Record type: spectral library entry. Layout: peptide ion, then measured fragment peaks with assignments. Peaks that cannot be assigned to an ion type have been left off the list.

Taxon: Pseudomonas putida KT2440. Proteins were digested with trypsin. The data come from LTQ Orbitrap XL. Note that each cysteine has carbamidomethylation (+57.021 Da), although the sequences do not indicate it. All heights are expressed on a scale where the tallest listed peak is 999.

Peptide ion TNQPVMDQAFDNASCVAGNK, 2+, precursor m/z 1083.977
- 216.10/432 <b2>
- 318.18/519 <y3>
- 327.13/225 <b3-NH3>
- 344.15/641 <b3>
- 389.21/668 <y4>
- 443.19/423 <int(PVMD)>
- 540.28/70 <b5>
- 571.25/74 <int(PVMDQ)>
- 735.34/403 <y7>
- 912.40/729 <y17++>
- 920.42/276 <y9>
- 967.42/266 <b9-H2O>
- 1035.45/523 <y10>
- 1182.51/809 <y11>
- 1253.55/696 <y12>
- 1364.60/73 <y13-NH3>
- 1381.61/197 <y13>
- 1496.63/569 <y14>
- 1627.69/785 <y15>
- 1823.80/999 <y17>
ID confidence: 99%